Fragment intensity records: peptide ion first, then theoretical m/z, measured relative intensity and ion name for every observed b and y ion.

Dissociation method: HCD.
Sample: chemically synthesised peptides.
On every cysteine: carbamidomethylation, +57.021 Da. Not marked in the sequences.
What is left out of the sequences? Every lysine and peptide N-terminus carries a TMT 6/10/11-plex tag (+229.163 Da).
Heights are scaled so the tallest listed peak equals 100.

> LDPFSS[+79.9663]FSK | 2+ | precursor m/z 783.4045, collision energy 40
343.254 19 b1
376.276 25 y1
458.281 100 b2
463.308 10 y2
555.334 3 b3
610.376 7 y3
702.402 6 b4
789.434 2 b5

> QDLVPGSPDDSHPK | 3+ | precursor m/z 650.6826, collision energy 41
237.168 2 y2²⁺
305.697 3 y3²⁺
358.229 7 b1
376.276 19 y1
473.256 56 b2
473.328 100 y2
512.767 3 y7²⁺
586.340 53 b3
610.387 2 y3
633.320 2 y10²⁺
685.408 44 b4
697.419 3 y4
782.461 1 b5
812.446 2 y5
839.482 4 b6
926.514 4 b7
1024.526 2 y7
1253.621 1 b10
1265.632 1 y10

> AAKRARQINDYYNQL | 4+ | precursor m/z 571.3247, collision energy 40
132.102 7 y1
301.207 1 b1
372.244 2 b2
414.272 1 b7³⁺
443.305 1 b4²⁺
451.966 2 b8³⁺
489.981 7 b9³⁺
528.323 100 b10³⁺
582.677 14 b11³⁺
637.032 6 b12³⁺
675.046 11 b13³⁺
791.981 8 b10²⁺
873.512 2 b11²⁺

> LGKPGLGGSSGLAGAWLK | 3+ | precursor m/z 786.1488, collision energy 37
343.254 22 b1
376.276 86 y1
379.270 29 b3²⁺
400.276 5 b2
456.308 13 b5²⁺
489.360 60 y2
512.850 21 b6²⁺
541.360 16 b7²⁺
569.871 15 b8²⁺
613.387 25 b9²⁺
656.903 28 b10²⁺
675.439 53 y3
685.414 100 b11²⁺
741.956 79 b12²⁺
746.476 21 y4
757.534 29 b3
777.474 62 b13²⁺
800.456 9 y15²⁺
803.498 66 y5
805.985 67 b14²⁺
841.504 65 b15²⁺
874.535 49 y6
911.608 2 b5
934.543 12 b16²⁺
979.085 4 y16²⁺
987.619 8 y7
991.085 9 b17²⁺
1007.596 21 y17²⁺
1024.692 4 b6
1044.640 14 y8
1081.713 3 b7
1131.672 9 y9
1138.735 3 b8
1218.704 4 y10
1225.767 3 b9
1275.726 5 y11
1312.799 3 b10
1332.747 12 y12
1369.820 5 b11
1445.831 3 y13
1482.904 4 b12
1502.853 2 y14
1553.942 2 b13
1599.906 18 y15
1610.963 4 b14
1682.000 5 b15

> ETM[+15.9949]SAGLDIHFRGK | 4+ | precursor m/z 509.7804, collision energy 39
291.847 3 y5³⁺
329.541 2 y6³⁺
359.213 11 b1
368.737 7 y4²⁺
376.276 8 y1
424.586 2 y9³⁺
433.297 11 y2
437.266 19 y5²⁺
460.260 29 b2
493.809 49 y6²⁺
535.275 2 b12³⁺
551.322 48 y7²⁺
607.296 17 b3
607.864 14 y8²⁺
636.375 100 y9²⁺
671.893 17 y10²⁺
694.328 14 b4
715.409 17 y11²⁺
765.365 2 b5
822.386 5 b6

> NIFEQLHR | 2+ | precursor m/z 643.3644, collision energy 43
175.119 100 y1
312.178 15 y2
344.213 65 b1
425.262 6 y3
457.297 47 b2
553.320 14 y4
604.366 31 b3
682.363 6 y5
733.408 42 b4
829.432 10 y6
861.467 34 b5
942.516 6 y7
974.551 5 b6
1111.610 6 b7